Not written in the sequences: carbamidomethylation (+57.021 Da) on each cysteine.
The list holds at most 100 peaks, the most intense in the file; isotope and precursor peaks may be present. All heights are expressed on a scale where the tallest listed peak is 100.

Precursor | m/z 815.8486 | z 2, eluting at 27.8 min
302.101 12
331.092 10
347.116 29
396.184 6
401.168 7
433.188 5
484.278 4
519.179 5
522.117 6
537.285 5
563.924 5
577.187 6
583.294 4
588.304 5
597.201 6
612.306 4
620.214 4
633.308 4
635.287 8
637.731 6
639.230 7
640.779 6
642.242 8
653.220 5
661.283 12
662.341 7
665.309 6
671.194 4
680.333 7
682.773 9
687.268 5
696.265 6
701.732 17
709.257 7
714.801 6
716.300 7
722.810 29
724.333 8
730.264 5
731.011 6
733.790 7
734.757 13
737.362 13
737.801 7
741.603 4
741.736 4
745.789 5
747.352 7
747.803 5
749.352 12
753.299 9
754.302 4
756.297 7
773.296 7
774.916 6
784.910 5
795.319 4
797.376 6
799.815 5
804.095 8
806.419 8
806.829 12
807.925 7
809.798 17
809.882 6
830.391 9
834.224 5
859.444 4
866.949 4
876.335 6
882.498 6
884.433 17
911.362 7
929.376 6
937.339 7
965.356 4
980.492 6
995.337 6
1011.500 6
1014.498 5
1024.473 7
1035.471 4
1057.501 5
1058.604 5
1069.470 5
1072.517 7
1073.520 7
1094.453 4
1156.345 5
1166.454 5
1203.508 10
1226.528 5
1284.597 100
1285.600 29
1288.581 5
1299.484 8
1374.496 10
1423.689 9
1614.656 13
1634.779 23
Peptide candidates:
1. WCPDSTFAEAYQR (confident)
Modified residues: only the fixed ones
Formula: C72H99N19O23S
Monoisotopic mass: 1629.6882 Da
Mass error: -3.4 ppm
Matched intensity: 29%
Backbone bonds with an ion: 6 of 12
Neutral mass: 1629.683 Da
Assignments: b2 347.12 | internal PDST 401.17 | y4 537.29 | y12^2 722.81 | y6 737.36 | b7-18 876.34 | y7 884.43 | y9 1072.52 | y9+i 1073.52 | y11 1284.60 | y11+i 1285.60

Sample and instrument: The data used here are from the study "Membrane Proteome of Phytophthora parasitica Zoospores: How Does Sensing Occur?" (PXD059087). Sample source (organism): Phytophthora nicotianae. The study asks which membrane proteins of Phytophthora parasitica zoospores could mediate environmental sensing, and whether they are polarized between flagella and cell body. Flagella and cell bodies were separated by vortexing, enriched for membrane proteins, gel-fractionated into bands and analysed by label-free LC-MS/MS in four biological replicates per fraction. The sample: material: zoospore cell body membrane fraction; time: zoospore stage; medium: V8 liquid medium, then 2% water agar for 7 days, zoospores released in water; extract: membrane-enriched (Mem-PER), SDS-PAGE gel band in-gel tryptic digest. Peptides were generated by digestion with trypsin. Acquisition instrument: timsTOF Pro.